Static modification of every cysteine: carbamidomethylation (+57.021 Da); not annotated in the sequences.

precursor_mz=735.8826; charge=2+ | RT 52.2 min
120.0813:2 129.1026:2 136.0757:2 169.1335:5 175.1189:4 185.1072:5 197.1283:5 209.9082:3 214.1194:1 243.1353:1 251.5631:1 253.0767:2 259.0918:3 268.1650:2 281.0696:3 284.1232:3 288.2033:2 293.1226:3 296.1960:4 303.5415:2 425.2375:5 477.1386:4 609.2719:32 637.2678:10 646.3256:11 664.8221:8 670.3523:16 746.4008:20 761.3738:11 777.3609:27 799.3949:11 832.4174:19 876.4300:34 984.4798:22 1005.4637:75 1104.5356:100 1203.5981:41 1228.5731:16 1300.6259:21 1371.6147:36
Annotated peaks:
- int PV-CO, 169.13
- y1, 175.12
- int PV, 197.13
- int EL, 243.14
- b3, 268.17
- y2, 288.20
- int PVV, 296.20
- int PVVE, 425.24
- y6, 777.36
- y7, 876.43
- y8, 1005.46
- y9, 1104.54
- y10, 1203.60
Peptide call: GLPVVEVCEAELR
Confidence in the match: 0.99
Elemental formula: C63H107N17O21S; Theoretical neutral mass: 1469.7548 Da; Precursor error: -2.8 ppm; Bond coverage: 7 of 12; Protein: RRM domain-containing protein (CHLRE_02g101950v5, A0A2K3E2C0); Organism: Chlamydomonas reinhardtii; Observed mass: 1469.751 Da

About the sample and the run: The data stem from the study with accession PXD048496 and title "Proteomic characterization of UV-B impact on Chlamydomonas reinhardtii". The sample was prepared from Chlamydomonas reinhardtii. Sample conditions: material: cells, membrane-enriched pellet; treatment: control (UV-B blocked); time: 16 h; medium: High Salt Medium. Enzyme used for proteolysis: trypsin. For these measurements the instrument was Q Exactive HF.